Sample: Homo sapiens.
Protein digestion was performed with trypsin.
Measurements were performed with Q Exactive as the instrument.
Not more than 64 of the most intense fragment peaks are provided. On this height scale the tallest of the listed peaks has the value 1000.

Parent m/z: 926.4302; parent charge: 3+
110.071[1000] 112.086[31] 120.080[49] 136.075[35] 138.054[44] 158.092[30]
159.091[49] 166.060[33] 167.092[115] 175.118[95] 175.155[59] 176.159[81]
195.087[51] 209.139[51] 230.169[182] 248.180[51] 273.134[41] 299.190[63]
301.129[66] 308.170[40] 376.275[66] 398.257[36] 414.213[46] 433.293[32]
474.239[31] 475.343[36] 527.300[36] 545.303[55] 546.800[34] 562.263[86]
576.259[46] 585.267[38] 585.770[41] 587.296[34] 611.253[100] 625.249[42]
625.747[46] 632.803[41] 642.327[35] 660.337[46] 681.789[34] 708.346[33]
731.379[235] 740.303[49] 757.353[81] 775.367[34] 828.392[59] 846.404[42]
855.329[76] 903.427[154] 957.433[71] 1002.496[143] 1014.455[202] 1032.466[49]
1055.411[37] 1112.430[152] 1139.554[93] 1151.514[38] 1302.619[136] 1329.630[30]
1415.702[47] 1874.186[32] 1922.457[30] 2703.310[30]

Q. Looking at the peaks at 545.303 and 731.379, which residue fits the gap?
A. A gap of 186.076 fits tryptophan (W), residue mass 186.079.

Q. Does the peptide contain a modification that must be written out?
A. The answer is yes: a TMT 6/10/11-plex tag on the N-terminus and phosphorylation on S1.

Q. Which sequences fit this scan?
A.
#1 [TMT6plex]-S[Phospho]VEDDAEGHLIYHVGDWLQER	99%

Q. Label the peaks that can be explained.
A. 110.071 (Imm-H), 731.379 (y5), 1014.455 (b8-H3PO4), 230.169 (cleaved tag), 903.427 (y7), 1112.430 (b8), 1002.496 (y8), 1302.619 (y10), 167.092 (int GH-CO), 175.118 (y1), 1139.554 (y9), 757.353 (b5-H3PO4), 855.329 (b5), 957.433 (b7-H3PO4), 301.129 (int YH), 828.392 (b6-H3PO4), 545.303 (y4), 195.087 (int GH), 740.303 (b4), 159.091 (Imm-W), 1415.702 (y11), 625.747 (b9²⁺ M+1), 576.259 (b9-H3PO4²⁺), 414.213 (int IYH), 846.404 (y6), 625.249 (b9²⁺), 273.134 (int YH-CO), 632.803 (b10-H3PO4²⁺), 308.170 (int GHL), 1151.514 (b9-H3PO4), 1055.411 (b7), 398.257 (b2-H3PO4), 527.300 (b3-H3PO4), 642.327 (b4-H3PO4), 136.075 (Imm-Y), 681.789 (b10²⁺), 112.086 (Imm-R-NH3), 158.092 (y1-NH3)

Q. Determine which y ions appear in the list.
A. y1, y4, y5, y6, y7, y8, y9, y10 and y11.

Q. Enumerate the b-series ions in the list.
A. b4, b5, b7, b8, b9 and b10.